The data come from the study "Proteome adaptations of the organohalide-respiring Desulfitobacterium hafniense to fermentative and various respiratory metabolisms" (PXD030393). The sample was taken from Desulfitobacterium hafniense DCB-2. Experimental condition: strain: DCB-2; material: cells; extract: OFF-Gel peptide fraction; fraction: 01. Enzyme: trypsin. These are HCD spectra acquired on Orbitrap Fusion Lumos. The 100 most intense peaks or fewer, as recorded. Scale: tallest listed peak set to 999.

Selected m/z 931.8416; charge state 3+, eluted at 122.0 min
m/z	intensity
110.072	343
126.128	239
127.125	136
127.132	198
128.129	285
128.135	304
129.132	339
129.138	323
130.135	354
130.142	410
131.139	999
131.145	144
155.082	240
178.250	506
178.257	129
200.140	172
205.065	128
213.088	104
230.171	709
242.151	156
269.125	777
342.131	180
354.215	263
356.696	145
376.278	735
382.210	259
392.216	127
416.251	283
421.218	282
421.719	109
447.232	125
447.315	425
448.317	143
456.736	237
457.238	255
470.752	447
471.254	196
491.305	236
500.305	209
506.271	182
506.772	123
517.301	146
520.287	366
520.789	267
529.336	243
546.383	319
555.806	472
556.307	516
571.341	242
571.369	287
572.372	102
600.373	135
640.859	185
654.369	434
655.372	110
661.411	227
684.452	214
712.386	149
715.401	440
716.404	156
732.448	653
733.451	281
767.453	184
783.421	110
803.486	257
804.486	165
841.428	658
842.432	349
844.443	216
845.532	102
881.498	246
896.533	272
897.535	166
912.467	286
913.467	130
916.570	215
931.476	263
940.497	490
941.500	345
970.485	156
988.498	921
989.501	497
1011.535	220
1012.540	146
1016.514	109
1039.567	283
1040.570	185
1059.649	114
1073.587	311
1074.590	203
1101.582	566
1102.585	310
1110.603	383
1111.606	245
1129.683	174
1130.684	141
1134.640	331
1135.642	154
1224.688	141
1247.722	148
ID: [+229.1629]-WIADESGIPGNIIGM[+15.9949]INIYDK[+229.1629]
Posterior probability: 99%
Modified residues: a TMT 6/10/11-plex tag on the N-terminus, oxidation on M15 and a TMT 6/10/11-plex tag on K21 | Formula: C121[13C]8H203N27[15N]2O37S | Error: +7.3 ppm | Cleavages seen: 12 of 20 | Protein match: ATP-dependent RNA helicase CshA (Dhaf_3118, B8G080) | Residues: 474-494
Assignments:
126.128	tag reporter
127.125	tag reporter
127.132	tag reporter
128.129	tag reporter
128.135	tag reporter
129.132	tag reporter
129.138	tag reporter
130.135	tag reporter
130.142	tag reporter
131.139	tag reporter
131.145	tag reporter
230.171	whole tag
269.125	int. PGN
376.278	y1
382.210	int. IPGN
416.251	b1
491.305	y2
529.336	b2
600.373	b3
654.369	y3
655.372	y3 13C
715.401	b4
716.404	b4 13C
767.453	y4
844.443	b5
881.498	y5
970.485	b7-18
988.498	b7
989.501	b7 13C
1073.587	a8
1074.590	a8 13C
1101.582	b8
1102.585	b8 13C
1134.640	y8-64
1135.642	y8-64 13C
1247.722	y9-64